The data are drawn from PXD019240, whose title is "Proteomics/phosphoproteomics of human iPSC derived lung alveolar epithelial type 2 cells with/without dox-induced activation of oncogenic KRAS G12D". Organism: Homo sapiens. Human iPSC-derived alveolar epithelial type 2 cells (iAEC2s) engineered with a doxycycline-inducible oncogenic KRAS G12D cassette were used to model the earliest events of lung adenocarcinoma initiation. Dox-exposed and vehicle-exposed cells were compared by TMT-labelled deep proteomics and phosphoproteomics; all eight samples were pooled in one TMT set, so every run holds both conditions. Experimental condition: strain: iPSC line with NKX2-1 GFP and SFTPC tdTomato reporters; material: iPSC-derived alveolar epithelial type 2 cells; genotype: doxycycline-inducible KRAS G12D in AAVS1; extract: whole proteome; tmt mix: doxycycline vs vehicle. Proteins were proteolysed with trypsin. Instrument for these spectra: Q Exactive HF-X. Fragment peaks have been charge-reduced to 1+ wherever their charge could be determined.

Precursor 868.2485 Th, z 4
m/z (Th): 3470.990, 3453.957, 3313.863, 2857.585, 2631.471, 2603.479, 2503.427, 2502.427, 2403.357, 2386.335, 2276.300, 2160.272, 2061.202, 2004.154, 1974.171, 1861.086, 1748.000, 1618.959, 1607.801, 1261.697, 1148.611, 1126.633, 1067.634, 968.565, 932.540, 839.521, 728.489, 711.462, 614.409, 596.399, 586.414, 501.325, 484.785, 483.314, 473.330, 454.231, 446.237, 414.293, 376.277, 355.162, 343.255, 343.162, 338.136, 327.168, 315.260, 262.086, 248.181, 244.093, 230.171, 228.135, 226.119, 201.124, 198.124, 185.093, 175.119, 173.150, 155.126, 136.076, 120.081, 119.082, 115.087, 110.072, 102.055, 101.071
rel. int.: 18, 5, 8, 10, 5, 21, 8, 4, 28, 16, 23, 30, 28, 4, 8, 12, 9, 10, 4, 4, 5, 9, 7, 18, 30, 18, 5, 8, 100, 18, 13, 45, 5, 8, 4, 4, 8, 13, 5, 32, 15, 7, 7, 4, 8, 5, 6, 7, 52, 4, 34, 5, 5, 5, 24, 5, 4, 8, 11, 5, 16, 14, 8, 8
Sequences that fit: {"[TMT6plex]-IASLPQEVQDVSLLEK[TMT6plex]ITDK[TMT6plex]EAAER": 0.99}
Modifications: a TMT 6/10/11-plex tag on the N-terminus, a TMT 6/10/11-plex tag on K16 and a TMT 6/10/11-plex tag on K20; Calculated monoisotopic mass: 3468.9648 Da; Precursor mass error: +0.0 ppm; Explained intensity: 77%; Bonds covered: 19 of 24; Protein match: Regulation of nuclear pre-mRNA domain-containing protein 1B (RPRD1B, Q9NQG5); Position in protein: 201-225; Measured neutral mass: 3468.965 Da
Peak annotations: 175.12 is y1, 446.24 is y4, 932.54 is y6, 1148.61 is y8, 1261.70 is y9, 1618.96 is y10, 1748.00 is y11, 1861.09 is y12, 1974.17 is y13, 2061.20 is y14, 2160.27 is y15, 2403.36 is y17, 2502.43 is y18, 2631.47 is y19, 343.26 is b1, 414.29 is b2, 501.33 is b3, 614.41 is b4, 711.46 is b5, 839.52 is b6, 968.57 is b7, 1067.63 is b8, 2386.34 is y17-NH3, 483.31 is b3-H2O, 596.40 is b4-H2O, 315.26 is a1, 473.33 is a3, 586.41 is a4, 198.12 is internal-PQ-CO, 201.12 is internal-SL, 226.12 is internal-PQ, 228.14 is internal-VQ, 244.09 is internal-QD, 343.16 is internal-VQD, 355.16 is internal-PQE, 454.23 is internal-PQEV, 101.07 is Imm-Q, 102.06 is Imm-E, 230.17 is cleaved tag, 2503.43 is y18 13C